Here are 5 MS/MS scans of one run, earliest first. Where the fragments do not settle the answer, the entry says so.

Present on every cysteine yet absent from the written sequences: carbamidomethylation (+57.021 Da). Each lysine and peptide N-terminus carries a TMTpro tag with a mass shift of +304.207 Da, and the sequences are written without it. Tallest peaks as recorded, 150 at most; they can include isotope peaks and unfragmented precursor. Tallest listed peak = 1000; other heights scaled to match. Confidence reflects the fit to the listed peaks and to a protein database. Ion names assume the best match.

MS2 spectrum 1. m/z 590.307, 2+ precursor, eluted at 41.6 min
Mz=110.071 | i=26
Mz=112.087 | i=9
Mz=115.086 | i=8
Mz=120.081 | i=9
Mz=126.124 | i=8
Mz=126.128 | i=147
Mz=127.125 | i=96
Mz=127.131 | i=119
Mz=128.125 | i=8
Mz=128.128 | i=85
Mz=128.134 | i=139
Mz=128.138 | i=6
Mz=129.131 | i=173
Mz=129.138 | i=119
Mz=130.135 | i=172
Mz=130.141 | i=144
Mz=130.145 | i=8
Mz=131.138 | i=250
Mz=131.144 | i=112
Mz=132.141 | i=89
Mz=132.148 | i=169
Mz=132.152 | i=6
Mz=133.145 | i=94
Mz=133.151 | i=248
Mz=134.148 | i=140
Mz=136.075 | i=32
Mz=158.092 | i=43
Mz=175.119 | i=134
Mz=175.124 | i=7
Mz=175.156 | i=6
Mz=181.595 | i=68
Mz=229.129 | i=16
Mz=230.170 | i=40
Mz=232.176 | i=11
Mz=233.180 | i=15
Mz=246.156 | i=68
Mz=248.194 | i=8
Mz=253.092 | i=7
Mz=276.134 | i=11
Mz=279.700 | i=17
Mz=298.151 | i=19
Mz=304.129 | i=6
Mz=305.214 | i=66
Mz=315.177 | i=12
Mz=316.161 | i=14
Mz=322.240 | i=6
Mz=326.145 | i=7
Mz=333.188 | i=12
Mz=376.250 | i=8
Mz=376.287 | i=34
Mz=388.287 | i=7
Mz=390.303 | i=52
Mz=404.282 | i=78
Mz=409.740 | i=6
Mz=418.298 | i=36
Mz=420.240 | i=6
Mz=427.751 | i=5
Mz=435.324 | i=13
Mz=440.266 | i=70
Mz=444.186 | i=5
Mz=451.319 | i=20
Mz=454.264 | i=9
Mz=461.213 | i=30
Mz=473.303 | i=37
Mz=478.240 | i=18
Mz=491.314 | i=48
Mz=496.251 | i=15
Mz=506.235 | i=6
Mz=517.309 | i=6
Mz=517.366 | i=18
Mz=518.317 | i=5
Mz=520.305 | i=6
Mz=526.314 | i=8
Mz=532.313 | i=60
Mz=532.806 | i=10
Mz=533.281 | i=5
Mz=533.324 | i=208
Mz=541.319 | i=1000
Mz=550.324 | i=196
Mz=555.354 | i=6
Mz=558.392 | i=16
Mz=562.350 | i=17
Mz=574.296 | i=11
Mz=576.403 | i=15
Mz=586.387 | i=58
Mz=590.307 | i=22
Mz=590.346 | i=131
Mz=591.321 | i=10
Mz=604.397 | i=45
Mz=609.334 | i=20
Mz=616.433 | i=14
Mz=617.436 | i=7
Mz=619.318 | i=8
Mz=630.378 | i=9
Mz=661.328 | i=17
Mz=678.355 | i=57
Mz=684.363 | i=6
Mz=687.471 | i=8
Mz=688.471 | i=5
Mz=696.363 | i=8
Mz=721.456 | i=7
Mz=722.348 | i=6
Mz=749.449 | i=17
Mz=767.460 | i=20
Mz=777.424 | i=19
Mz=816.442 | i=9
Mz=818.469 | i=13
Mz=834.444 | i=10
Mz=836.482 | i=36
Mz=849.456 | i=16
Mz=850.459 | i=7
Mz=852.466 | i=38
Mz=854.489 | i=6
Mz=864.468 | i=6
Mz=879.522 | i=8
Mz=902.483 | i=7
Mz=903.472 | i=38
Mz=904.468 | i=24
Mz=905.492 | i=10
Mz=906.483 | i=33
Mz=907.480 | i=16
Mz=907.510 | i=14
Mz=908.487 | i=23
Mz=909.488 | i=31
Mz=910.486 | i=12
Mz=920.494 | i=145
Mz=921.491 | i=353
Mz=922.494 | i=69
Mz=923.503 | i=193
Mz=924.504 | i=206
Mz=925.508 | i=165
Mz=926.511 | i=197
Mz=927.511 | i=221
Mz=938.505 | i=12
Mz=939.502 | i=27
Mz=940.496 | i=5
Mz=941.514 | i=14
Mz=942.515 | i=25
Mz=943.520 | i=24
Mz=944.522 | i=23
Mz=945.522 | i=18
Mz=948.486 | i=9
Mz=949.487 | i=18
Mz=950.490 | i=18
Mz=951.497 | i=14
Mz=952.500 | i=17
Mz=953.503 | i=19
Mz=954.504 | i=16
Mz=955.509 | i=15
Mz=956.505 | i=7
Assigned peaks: prec-H3PO4 2+ at 541.319 | reporter at 131.138 | reporter at 133.151 | reporter at 129.131 | reporter at 130.135 | reporter at 132.148 | reporter at 126.128 | reporter at 130.141 | reporter at 134.148 | reporter at 128.134 | y1 at 175.119 | reporter at 129.138 | reporter at 127.131 | reporter at 131.144 | reporter at 127.125 | reporter at 133.145 | reporter at 132.141 | reporter at 128.128 | b1 at 404.282 | y2 at 246.156 | tag ion at 305.214 | b3-H3PO4 at 586.387 | y6-H3PO4 at 678.355 | y1-NH3 at 158.092 | b2-H3PO4 at 473.303 | b5-H3PO4 at 836.482 | a1 at 376.287 | imm. Y at 136.075 | prec 2+ at 590.307 | y5 at 609.334 | y4-H2O at 478.240 | b4-H3PO4 at 749.449 | y2-NH3 at 229.129 | y4 at 496.251 | y3-NH3 at 316.161 | y3 at 333.188 | y3-H2O at 315.177 | imm. R-NH3 at 112.087 | reporter at 130.145 | reporter at 126.124 | reporter at 128.125 | reporter at 128.138 | reporter at 132.152 | b3 at 684.363
Interpretation: VS(+79.97)IYSAR
Certainty: 0.99
Monoisotopic mass: 1178.6021 Da

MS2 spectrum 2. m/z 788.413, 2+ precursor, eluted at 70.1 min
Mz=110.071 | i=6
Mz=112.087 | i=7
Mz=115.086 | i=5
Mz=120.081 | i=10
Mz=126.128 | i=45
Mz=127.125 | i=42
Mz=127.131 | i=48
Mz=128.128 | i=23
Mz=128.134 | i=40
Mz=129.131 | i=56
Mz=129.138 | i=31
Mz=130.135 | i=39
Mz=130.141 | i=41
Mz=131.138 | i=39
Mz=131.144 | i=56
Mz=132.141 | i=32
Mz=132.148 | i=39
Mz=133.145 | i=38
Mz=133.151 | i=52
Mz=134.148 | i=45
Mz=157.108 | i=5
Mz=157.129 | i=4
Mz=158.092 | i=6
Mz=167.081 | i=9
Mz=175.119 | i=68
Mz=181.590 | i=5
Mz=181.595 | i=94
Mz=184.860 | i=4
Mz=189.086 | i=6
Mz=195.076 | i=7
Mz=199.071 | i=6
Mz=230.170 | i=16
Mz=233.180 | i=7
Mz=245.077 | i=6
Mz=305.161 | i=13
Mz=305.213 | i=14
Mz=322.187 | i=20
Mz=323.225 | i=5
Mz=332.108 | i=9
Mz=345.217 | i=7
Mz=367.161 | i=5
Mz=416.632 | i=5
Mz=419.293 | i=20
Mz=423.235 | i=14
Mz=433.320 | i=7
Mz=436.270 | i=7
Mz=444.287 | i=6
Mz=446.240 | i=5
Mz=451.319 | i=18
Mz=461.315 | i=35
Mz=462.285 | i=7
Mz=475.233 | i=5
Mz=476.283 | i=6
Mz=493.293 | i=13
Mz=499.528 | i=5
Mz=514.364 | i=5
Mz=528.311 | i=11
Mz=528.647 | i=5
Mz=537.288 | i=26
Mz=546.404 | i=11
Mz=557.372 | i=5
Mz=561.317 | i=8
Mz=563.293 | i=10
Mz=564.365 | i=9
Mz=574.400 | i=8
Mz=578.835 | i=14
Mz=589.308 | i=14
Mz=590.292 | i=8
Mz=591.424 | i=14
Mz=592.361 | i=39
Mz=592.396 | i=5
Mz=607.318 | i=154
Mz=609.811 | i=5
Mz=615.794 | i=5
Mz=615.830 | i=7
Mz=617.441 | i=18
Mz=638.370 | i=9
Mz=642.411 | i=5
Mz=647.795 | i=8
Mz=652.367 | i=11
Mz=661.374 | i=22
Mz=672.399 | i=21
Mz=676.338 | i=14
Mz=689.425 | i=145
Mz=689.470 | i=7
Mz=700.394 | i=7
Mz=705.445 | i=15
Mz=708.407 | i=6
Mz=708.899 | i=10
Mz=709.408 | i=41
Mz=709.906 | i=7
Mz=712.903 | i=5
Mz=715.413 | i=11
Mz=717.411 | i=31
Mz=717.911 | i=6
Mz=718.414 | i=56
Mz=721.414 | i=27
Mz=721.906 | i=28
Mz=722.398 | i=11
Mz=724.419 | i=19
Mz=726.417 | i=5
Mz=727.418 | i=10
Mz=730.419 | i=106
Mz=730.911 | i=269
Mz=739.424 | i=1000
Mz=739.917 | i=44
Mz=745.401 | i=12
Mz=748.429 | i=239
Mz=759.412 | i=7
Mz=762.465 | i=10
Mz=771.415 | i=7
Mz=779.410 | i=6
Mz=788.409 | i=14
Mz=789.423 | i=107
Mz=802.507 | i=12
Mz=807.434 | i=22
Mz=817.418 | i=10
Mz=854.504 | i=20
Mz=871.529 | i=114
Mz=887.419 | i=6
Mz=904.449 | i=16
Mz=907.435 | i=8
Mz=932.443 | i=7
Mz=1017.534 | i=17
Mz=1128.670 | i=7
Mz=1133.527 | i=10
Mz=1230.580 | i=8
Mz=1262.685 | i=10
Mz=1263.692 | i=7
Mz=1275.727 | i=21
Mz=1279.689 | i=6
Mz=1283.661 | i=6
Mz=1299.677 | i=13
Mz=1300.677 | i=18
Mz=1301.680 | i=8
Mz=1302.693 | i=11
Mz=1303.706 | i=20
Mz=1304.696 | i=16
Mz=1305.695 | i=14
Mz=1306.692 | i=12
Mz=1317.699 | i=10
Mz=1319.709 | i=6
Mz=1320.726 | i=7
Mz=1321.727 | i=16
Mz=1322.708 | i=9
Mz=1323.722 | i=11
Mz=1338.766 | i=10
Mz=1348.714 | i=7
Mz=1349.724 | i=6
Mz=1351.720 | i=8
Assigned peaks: prec-H3PO4 2+ at 739.424 | y5 at 607.318 | b3 at 689.425 | b5-H3PO4 at 871.529 | y1 at 175.119 | reporter at 131.144 | reporter at 129.131 | reporter at 133.151 | reporter at 127.131 | reporter at 134.148 | reporter at 126.128 | reporter at 127.125 | reporter at 130.141 | reporter at 128.134 | reporter at 132.148 | reporter at 130.135 | reporter at 131.138 | reporter at 133.145 | b1 at 461.315 | reporter at 132.141 | reporter at 129.138 | reporter at 128.128 | b3-NH3 at 672.399 | y2 at 322.187 | y9-H3PO4 at 1017.534 | y8-H3PO4 at 904.449 | b8-H3PO4 2+ at 578.835 | y6-H3PO4 at 676.338 | tag ion at 305.213 | y3 at 423.235 | y5-H2O at 589.308 | prec 2+ at 788.409 | y2-NH3 at 305.161 | b4 at 802.507 | a2 at 546.404 | b7-H3PO4 2+ at 528.311 | b9-H3PO4 2+ at 652.367 | imm. F at 120.081 | y5-NH3 at 590.292 | b2 at 574.400 | b5-H3PO4 2+ at 436.270 | imm. R-NH3 at 112.087 | a1 at 433.320 | internal ST at 189.086 | y1-NH3 at 158.092 | prec-H2O 2+ at 779.410 | y1-H2O at 157.108 | b2-NH3 at 557.372
Interpretation: RIDIS(+79.97)PSTFR
Certainty: 0.99
Monoisotopic mass: 1574.8142 Da

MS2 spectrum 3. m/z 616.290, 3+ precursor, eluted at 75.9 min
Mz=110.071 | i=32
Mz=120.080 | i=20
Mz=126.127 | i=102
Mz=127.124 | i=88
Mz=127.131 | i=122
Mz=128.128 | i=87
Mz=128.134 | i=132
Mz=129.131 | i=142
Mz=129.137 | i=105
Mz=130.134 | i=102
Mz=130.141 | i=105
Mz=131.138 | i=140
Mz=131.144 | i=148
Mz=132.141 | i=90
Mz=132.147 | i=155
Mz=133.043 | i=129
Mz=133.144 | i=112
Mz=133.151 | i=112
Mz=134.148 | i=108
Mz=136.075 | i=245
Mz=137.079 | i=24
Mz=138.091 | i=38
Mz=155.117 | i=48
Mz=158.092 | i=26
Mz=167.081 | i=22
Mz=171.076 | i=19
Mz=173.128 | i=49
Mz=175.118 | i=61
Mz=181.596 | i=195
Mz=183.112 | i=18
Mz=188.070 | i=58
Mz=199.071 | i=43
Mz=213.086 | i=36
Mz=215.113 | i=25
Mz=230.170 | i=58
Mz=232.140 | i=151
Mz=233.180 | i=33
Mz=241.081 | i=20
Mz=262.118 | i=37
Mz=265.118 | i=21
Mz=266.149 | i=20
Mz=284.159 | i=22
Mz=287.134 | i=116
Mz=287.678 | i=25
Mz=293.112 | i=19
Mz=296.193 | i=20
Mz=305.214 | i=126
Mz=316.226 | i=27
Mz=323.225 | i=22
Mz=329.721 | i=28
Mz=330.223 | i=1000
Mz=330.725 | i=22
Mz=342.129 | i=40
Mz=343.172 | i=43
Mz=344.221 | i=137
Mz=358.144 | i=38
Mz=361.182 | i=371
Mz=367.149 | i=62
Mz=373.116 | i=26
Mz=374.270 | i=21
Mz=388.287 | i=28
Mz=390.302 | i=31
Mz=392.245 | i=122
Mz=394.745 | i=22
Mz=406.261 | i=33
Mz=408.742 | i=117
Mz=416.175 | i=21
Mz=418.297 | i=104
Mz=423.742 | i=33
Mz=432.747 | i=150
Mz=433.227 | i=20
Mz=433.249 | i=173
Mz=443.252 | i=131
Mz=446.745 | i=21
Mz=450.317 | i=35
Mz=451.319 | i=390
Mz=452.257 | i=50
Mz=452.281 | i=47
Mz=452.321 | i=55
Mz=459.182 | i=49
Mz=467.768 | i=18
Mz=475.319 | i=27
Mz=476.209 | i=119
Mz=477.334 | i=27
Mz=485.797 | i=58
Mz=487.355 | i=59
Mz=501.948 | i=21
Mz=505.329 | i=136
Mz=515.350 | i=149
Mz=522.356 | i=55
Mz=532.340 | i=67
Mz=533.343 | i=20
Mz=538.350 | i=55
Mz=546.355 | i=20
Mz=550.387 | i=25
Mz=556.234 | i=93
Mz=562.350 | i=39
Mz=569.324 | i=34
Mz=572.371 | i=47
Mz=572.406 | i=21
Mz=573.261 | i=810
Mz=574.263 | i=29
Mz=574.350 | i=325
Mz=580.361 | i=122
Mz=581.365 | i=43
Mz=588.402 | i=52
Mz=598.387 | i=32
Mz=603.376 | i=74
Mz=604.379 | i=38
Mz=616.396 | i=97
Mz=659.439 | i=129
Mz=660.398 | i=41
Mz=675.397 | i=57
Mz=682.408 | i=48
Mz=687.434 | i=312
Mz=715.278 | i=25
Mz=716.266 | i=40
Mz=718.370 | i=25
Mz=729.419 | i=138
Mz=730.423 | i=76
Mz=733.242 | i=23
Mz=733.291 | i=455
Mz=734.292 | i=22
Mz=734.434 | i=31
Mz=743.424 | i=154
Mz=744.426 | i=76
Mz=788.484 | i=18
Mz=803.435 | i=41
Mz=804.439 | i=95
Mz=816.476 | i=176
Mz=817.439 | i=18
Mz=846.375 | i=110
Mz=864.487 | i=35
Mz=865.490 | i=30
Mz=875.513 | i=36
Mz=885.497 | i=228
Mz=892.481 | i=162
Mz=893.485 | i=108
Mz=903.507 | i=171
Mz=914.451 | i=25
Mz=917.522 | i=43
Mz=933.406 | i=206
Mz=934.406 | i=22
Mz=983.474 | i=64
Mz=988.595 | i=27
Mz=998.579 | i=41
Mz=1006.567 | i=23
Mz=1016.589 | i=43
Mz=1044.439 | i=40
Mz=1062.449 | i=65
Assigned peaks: y5 at 573.261 | y6 at 733.291 | y3 at 361.182 | b3-H3PO4 at 574.350 | b4-H3PO4 at 687.434 | y8 at 933.406 | b5-H3PO4 at 816.476 | b6-H3PO4 at 903.507 | reporter at 132.147 | y2 at 232.140 | reporter at 131.144 | reporter at 129.131 | reporter at 131.138 | b2 at 505.329 | reporter at 128.134 | internal IESL at 443.252 | imm. C(cam) at 133.043 | tag ion at 305.214 | reporter at 127.131 | b1 at 392.245 | y4 at 476.209 | y5 2+ at 287.134 | reporter at 133.144 | reporter at 133.151 | y7 at 846.375 | reporter at 134.148 | reporter at 130.141 | reporter at 129.137 | reporter at 130.134 | reporter at 126.127 | y5-NH3 at 556.234 | reporter at 132.141 | reporter at 127.124 | reporter at 128.128 | y9 at 1062.449 | b6-H2O at 983.474 | y6 2+ at 367.149 | y1 at 175.118 | y4-NH3 at 459.182 | y3-H2O at 343.172 | b7-H3PO4 at 1016.589 | y6-NH3 at 716.266 | y9-H2O at 1044.439 | internal PDE at 342.129 | y6-H2O 2+ at 358.144 | internal PD at 213.086 | y5 iso1 at 574.263 | a2 at 477.334 | internal CPD at 373.116 | y1-NH3 at 158.092 | b5 at 914.451 | y6-H2O at 715.278 | y2-NH3 at 215.113 | y6 iso1 at 734.292 | y8 iso1 at 934.406
Interpretation: SLS(+79.97)IESLCPDEGR
Certainty: 0.99
Monoisotopic mass: 1845.8504 Da

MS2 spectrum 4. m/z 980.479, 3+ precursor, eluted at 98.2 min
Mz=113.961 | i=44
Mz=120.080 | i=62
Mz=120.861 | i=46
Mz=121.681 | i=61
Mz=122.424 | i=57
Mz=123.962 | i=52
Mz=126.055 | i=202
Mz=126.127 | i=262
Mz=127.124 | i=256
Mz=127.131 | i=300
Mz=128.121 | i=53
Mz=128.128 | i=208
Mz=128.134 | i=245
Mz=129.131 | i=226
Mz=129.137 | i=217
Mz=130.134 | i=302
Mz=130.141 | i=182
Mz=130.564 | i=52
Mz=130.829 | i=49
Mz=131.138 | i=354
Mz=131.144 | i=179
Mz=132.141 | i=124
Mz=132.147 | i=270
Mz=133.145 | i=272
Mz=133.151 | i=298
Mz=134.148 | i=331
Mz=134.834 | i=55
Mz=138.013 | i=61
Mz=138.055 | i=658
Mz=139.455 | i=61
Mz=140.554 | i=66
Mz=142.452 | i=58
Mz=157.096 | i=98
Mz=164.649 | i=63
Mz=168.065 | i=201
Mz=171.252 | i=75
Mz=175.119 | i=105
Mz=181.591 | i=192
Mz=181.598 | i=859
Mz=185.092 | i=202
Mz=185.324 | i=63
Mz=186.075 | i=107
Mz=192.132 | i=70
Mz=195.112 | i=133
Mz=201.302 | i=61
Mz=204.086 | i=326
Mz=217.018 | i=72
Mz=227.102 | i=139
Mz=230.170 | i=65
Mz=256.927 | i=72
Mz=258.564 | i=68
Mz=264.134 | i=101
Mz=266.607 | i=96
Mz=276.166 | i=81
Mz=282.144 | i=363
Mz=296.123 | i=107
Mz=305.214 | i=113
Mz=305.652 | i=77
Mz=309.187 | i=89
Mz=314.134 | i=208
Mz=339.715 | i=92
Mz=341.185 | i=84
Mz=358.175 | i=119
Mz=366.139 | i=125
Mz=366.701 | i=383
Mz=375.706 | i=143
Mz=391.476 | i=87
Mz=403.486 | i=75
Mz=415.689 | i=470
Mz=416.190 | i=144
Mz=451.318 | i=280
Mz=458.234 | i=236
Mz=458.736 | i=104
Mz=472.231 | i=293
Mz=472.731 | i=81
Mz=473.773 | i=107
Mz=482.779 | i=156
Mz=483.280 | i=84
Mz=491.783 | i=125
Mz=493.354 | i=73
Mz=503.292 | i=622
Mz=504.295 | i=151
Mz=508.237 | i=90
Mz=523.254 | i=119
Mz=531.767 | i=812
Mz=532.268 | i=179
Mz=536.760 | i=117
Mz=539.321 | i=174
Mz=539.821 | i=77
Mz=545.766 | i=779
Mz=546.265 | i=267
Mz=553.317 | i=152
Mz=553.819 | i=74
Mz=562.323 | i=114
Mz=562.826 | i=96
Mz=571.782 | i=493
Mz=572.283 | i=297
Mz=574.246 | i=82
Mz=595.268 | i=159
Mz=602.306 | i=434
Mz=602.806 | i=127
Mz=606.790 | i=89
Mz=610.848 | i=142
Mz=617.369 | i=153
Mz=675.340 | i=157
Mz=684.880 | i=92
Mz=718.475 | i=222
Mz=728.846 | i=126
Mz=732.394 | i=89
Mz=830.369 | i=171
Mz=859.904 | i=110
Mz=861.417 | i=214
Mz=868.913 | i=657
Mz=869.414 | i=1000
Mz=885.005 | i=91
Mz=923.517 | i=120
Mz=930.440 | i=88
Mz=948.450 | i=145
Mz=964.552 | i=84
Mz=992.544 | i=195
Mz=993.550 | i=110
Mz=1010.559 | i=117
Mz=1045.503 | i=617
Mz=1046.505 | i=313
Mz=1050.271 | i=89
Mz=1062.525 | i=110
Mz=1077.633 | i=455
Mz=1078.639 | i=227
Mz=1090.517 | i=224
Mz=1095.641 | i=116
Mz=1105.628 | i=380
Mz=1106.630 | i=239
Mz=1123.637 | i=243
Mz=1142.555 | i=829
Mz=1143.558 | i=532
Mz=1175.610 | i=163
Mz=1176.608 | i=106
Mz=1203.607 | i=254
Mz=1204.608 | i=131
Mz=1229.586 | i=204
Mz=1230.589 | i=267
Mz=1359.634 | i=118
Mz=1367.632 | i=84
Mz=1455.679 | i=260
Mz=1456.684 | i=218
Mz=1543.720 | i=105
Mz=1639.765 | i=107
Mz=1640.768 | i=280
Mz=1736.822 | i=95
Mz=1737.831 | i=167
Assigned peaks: y16 2+ iso1 at 869.414 | y10 at 1142.555 | b6 2+ at 545.766 | y16 2+ at 868.913 | y4 at 503.292 | y9 at 1045.503 | y10 iso1 at 1143.558 | y10 2+ at 571.782 | b4 2+ at 415.689 | b7 2+ at 602.306 | b4-H3PO4 2+ at 366.701 | b7-H3PO4 at 1105.628 | internal PPS at 282.144 | reporter at 131.138 | reporter at 134.148 | y9 iso1 at 1046.505 | reporter at 130.134 | reporter at 127.131 | reporter at 133.151 | y10 2+ iso1 at 572.283 | b5 2+ at 472.231 | reporter at 133.145 | reporter at 132.147 | b6 2+ iso1 at 546.265 | y11 iso1 at 1230.589 | reporter at 126.127 | y13 at 1455.679 | reporter at 127.124 | b7 at 1203.607 | reporter at 128.134 | b7-H3PO4 iso1 at 1106.630 | reporter at 129.131 | b6 at 1090.517 | y13 iso1 at 1456.684 | reporter at 129.137 | y7 at 861.417 | internal SPE at 314.134 | reporter at 128.128 | y11 at 1229.586 | internal PS at 185.092 | b6-H3PO4 at 992.544 | reporter at 130.141 | reporter at 131.144 | b4 at 830.369 | y16 iso1 at 1737.831 | a7 at 1175.610 | internal PPSPES at 595.268 | y6 at 675.340 | b3-H3PO4 at 617.369 | b7-H3PO4 2+ at 553.317 | y4 iso1 at 504.295 | y8 at 948.450 | b4 2+ iso1 at 416.190 | internal PE at 227.102 | internal PP at 195.112 | b7 iso1 at 1204.608 | b7 2+ iso1 at 602.806 | reporter at 132.141 | y9 2+ at 523.254 | b3 2+ at 358.175 | b6-H2O 2+ at 536.760 | tag ion at 305.214 | y16-H2O 2+ at 859.904 | a6 at 1062.525 | b6-H3PO4 iso1 at 993.550 | y15 at 1639.765 | internal SPE-H2O at 296.123 | a7 iso1 at 1176.608 | y1 at 175.119 | internal PPS-H2O at 264.134 | internal PS-CO at 157.096 | y16 at 1736.822 | internal PPSPE at 508.237 | b3-H3PO4 2+ at 309.187 | b4-H3PO4 at 732.394 | y11-NH3 2+ at 606.790 | y8-H2O at 930.440 | y2 at 276.166 | b5 2+ iso1 at 472.731 | b7-H3PO4 2+ iso1 at 553.819 | imm. F at 120.080
Interpretation: SRS(+79.97)DLFLPPSPESPPSWGDNLTR
Certainty: 0.55
Lower-ranked matches: S(+79.97)RSDLFLPPSPESPPSWGDNLTR (prob. 0.45)

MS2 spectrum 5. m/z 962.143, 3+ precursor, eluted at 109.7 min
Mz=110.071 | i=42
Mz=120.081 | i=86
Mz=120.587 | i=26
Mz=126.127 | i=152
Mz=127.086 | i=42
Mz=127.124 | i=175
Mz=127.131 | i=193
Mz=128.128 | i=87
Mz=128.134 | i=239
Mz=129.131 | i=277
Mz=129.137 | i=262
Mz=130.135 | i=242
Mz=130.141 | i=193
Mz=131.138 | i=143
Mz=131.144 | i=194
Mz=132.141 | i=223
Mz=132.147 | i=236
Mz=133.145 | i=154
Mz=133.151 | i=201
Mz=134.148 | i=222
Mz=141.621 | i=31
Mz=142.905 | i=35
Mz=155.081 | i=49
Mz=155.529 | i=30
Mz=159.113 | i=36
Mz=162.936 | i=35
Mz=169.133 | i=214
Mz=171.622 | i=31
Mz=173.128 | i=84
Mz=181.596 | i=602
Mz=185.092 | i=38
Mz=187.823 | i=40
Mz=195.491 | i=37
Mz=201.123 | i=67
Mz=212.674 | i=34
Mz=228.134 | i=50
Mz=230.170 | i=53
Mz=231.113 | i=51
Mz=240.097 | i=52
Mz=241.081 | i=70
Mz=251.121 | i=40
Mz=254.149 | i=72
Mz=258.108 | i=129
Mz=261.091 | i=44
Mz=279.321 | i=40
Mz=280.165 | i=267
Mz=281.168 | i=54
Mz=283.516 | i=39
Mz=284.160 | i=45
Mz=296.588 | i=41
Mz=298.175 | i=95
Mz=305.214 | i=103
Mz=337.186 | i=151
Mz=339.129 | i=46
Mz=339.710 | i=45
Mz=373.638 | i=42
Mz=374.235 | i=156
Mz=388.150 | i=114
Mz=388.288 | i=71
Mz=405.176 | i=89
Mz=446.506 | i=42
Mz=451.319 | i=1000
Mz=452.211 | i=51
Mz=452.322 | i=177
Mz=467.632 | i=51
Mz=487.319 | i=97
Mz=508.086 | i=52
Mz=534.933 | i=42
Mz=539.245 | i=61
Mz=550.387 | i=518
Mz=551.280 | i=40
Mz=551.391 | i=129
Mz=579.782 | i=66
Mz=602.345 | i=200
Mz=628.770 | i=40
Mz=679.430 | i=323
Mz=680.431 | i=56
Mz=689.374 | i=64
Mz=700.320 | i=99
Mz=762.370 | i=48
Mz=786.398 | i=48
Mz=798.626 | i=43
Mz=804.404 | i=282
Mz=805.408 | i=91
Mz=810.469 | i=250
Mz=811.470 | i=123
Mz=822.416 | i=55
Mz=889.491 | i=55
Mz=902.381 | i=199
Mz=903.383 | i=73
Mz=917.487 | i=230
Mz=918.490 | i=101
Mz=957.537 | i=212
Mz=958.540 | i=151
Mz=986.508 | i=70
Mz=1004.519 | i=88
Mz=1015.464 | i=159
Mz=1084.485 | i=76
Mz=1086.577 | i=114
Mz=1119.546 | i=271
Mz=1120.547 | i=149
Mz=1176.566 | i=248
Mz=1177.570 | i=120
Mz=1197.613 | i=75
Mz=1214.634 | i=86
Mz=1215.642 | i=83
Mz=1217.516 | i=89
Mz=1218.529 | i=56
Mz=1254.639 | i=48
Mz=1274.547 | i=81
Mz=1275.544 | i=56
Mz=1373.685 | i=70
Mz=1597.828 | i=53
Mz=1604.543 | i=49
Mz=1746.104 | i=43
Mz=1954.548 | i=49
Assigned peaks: y1 at 451.319 | y2 at 550.387 | y3 at 679.430 | b5-H3PO4 at 804.404 | reporter at 129.131 | b8-H3PO4 at 1119.546 | internal PVT-H2O at 280.165 | reporter at 129.137 | y4 at 810.469 | b9-H3PO4 at 1176.566 | reporter at 130.135 | reporter at 128.134 | reporter at 132.147 | b6-H3PO4 at 917.487 | reporter at 132.141 | reporter at 134.148 | y5 at 957.537 | reporter at 133.151 | b3-H3PO4 at 602.345 | b5 at 902.381 | reporter at 131.144 | reporter at 130.141 | reporter at 127.131 | y1 iso1 at 452.322 | reporter at 127.124 | b6 at 1015.464 | reporter at 133.145 | reporter at 126.127 | y5 iso1 at 958.540 | b8-H3PO4 iso1 at 1120.547 | reporter at 131.138 | internal QE at 258.108 | y2 iso1 at 551.391 | y4 iso1 at 811.470 | b9-H3PO4 iso1 at 1177.570 | y6 at 1086.577 | tag ion at 305.214 | b6-H3PO4 iso1 at 918.490 | b3 at 700.320 | b2-H3PO4 at 487.319 | internal PVT at 298.175 | b5-H3PO4 iso1 at 805.408 | internal QEF at 405.176 | b8 at 1217.516 | b7-H3PO4 at 1004.519 | reporter at 128.128 | imm. F at 120.081 | y7 at 1214.634 | internal LS-CO at 173.128 | y7 iso1 at 1215.642 | b9 at 1274.547 | b7-H2O at 1084.485 | y7-NH3 at 1197.613 | b5 iso1 at 903.383 | internal GPV at 254.149 | internal LS at 201.123 | b4-H3PO4 at 689.374 | y3 iso1 at 680.431 | b9 iso1 at 1275.544 | b8 iso1 at 1218.529 | internal PVT-H2O iso1 at 281.168 | internal QE-H2O at 240.097 | internal VQ at 228.134 | internal GP at 155.081 | internal ME at 261.091 | internal GP-CO at 127.086
Interpretation: S(+79.97)LDSDLSDGPVTVQEFMEVK
Certainty: 0.99
Monoisotopic mass: 2883.4110 Da

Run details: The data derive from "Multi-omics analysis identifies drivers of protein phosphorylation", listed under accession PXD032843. The biological material was derived from Mus musculus. The study asks which genetic factors drive protein phosphorylation across genetically diverse mice. Heart, kidney and liver from one male and one female mouse of each of 58 Collaborative Cross strains were profiled for proteins, phosphopeptides and transcripts. Phosphorylation QTL were mapped and mediation analysis identified kinases and other regulators. Each run is a TMT multiplex of many mice. The sample: strain: Collaborative Cross strains (mixed in multiplex); material: heart; treatment: fasted 6 hours; extract: Fe-NTA phosphopeptide enrichment; multiplexed samples: male and female mice of 58 Collaborative Cross strains plus pooled reference. The protease used was trypsin. Fragmentation used: HCD.